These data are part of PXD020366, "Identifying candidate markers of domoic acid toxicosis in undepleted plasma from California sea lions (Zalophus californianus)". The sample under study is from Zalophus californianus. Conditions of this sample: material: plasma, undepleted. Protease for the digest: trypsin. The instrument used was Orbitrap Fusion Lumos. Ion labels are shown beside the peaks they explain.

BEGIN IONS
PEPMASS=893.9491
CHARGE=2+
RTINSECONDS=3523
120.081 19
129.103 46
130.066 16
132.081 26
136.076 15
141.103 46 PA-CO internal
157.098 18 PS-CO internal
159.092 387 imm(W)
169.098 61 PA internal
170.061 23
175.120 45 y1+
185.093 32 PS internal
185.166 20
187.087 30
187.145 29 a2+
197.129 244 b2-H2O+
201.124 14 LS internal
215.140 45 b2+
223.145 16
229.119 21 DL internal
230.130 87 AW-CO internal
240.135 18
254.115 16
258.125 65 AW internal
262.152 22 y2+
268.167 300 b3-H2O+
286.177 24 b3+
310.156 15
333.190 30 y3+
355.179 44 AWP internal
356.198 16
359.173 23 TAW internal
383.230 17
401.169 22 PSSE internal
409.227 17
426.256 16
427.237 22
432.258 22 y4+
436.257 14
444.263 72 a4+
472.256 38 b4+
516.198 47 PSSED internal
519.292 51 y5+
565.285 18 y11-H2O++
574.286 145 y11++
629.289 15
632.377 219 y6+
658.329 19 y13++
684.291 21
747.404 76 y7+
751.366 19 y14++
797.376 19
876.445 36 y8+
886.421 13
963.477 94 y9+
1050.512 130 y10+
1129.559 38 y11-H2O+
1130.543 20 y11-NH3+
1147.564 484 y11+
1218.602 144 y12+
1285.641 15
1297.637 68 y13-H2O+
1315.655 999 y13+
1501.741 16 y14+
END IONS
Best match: LTAWPAPSSEDLSVASR [very high, 99%]
PTMs: none
Chemical formula: C78H123N21O27
Calculated mass: 1785.8897 Da
Precursor error: -3.4 ppm
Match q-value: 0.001
Protein match: Pregnancy zone protein-like isoform X1 (LOC113922136, A0A6J2D000)
Location: 1218-1234
Protein's organism: Zalophus californianus
Observed mass: 1785.884 Da